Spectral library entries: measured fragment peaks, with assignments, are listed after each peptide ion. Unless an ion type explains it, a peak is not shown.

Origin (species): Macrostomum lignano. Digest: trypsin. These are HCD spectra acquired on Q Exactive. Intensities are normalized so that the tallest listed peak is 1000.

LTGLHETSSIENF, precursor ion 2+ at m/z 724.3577
102.06:159 immonium E
110.07:180 immonium H
120.08:1000 immonium F
166.09:317 y1
173.13:85 int(SI-28)
187.14:71 a2
197.13:38 b2-18
201.12:52 int(SI)
215.14:125 b2
226.08:182 int(EN-18)
243.13:96 int(IE)
244.09:74 int(EN)
254.15:37 b3-18
262.12:45 y2-18
263.10:292 y2-17
267.11:97 int(HE)
280.13:191 y2
368.16:37 int(HET)
392.14:33 y3-17
409.22:42 int(TGLH)
494.31:58 a5
522.31:184 b5
623.35:44 a6
651.35:195 b6
734.38:53 b7-18
752.40:98 b7
821.41:84 b8-18
839.42:82 b8
898.46:33 a9
908.45:314 b9-18
926.46:210 b9
1021.54:168 b10-18
1039.54:63 b10
1168.59:110 b11
Probability correct: 98%

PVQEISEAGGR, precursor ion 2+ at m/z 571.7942
101.07:173 immonium Q
102.06:30 immonium E
112.09:41 immonium R-17
129.07:26 int(AG)
158.09:59 y1-17
169.13:1000 a2
175.12:197 y1
189.09:26 int(SE-28)
197.13:339 b2
217.08:53 int(SE)
228.13:58 int(VQ)
230.11:45 int(QE-28)
240.10:46 int(QE-18)
258.11:114 int(QE)
272.14:63 y3-17
289.16:60 y3
325.19:195 b3
343.17:29 y4-17
357.18:39 int(VQE)
360.20:205 y4
371.19:34 int(QEI)
426.24:26 a4
454.23:146 b4
464.73:175 y9-18^2
489.24:74 y5
576.27:418 y6
689.36:301 y7
800.39:40 y8-18
818.40:370 y8
928.45:68 y9-18
929.43:163 y9-17
946.46:525 y9
1045.53:154 y10
Probability correct: 99%

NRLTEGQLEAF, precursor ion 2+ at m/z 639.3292
101.07:87 immonium Q
102.06:131 immonium E
120.08:1000 immonium F
166.09:376 y1
237.12:155 y2
254.13:49 b2-17
391.20:60 b7-18^2
614.33:78 b5
771.41:69 a7
799.41:241 b7
884.49:51 a8
912.49:67 b8
1041.53:91 b9
Probability correct: 99%

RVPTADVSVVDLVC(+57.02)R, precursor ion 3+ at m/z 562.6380
112.09:53 immonium R-17
120.08:292 b2-17^2
159.11:164 int(VS-28)
169.10:121 int(VS-18)
175.12:268 y1
185.16:52 int(LV-28)
187.11:208 int(VS)
197.13:56 int(VP)
201.12:84 int(DL-28)
213.16:74 int(LV)
215.10:94 int(DV)
229.12:81 int(DL)
256.18:91 b2
311.67:53 b6-18^2
318.12:210 y2-17
328.19:94 int(VDL)
335.15:196 y2
385.17:61 int(PTAD)
404.72:130 b8-18^2
413.72:54 b8^2
417.19:69 y3-17
434.22:289 y3
454.28:61 b4
525.31:184 b5
547.30:597 y4
640.34:1000 b6
662.33:736 y5
739.41:166 b7
761.40:566 y6
798.44:80 a8
808.43:541 b8-18
826.44:269 b8
860.47:150 y7
897.52:194 a9
925.51:200 b9
947.50:142 y8
1139.60:59 b11
Probability correct: 99%

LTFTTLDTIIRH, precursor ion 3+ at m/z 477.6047
110.07:163 immonium H
120.08:1000 immonium F
156.08:163 y1
175.11:66 int(TT-28)
185.09:69 int(TT-18)
187.14:472 a2
197.13:102 b2-18
199.18:73 int(II-28)
203.10:55 int(TT)
215.14:175 b2
221.13:438 int(TF-28)
227.18:29 int(II)
231.11:112 int(TF-18)
249.12:110 int(TF)
270.19:32 int(IR)
295.15:28 y2-17
312.16:50 int(TLD-18)
312.18:96 y2
330.17:37 int(TLD)
425.26:151 y3
484.32:45 int(TIIR)
538.34:73 y4
639.39:196 y5
754.42:161 y6
867.50:57 y7
968.55:44 y8
1069.60:43 y9
Probability correct: 99%